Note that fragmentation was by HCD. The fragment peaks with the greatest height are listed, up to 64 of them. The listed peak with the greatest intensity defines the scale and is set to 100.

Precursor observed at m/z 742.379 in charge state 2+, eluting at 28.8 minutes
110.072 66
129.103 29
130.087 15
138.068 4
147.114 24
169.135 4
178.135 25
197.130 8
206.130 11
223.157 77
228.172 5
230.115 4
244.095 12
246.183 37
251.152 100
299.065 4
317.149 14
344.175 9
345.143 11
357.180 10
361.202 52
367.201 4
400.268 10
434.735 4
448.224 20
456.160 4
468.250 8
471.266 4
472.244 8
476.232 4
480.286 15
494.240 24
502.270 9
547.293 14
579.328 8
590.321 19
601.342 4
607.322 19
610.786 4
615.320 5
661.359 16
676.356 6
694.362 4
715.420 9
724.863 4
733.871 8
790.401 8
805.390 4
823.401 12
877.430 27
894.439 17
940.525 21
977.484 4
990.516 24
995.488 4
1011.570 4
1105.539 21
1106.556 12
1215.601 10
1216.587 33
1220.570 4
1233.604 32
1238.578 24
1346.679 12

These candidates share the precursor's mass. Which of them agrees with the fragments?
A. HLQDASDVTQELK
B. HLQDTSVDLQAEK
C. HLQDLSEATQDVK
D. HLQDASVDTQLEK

C (HLQDLSEATQDVK). Per candidate, the matched b and y ions number 7 for A, 7 for B, 18 for C and 7 for D.

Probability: 99%
Peak assignments: 147.114 = y1, 246.183 = y2, 590.321 = y5, 661.359 = y6, 790.401 = y7, 877.430 = y8, 990.516 = y9, 1105.539 = y10, 1233.604 = y11, 1346.679 = y12, 251.152 = b2, 494.240 = b4, 607.322 = b5, 694.362 = b6, 823.401 = b7, 894.439 = b8, 995.488 = b9, 1238.578 = b11, 129.103 = y1-H2O, 130.087 = y1-NH3, 228.172 = y2-H2O, 472.244 = y4-NH3, 1215.601 = y11-H2O, 1216.587 = y11-NH3, 361.202 = b3-H2O, 476.232 = b4-H2O, 805.390 = b7-H2O, 977.484 = b9-H2O, 1220.570 = b11-H2O, 610.786 = b11-H2O++, 223.157 = a2, 579.328 = a5, 733.871 = parent-NH3++, 230.115 = internal-TQ, 244.095 = internal-QD, 345.143 = internal-TQD, 357.180 = internal-LQD, 110.072 = imm. H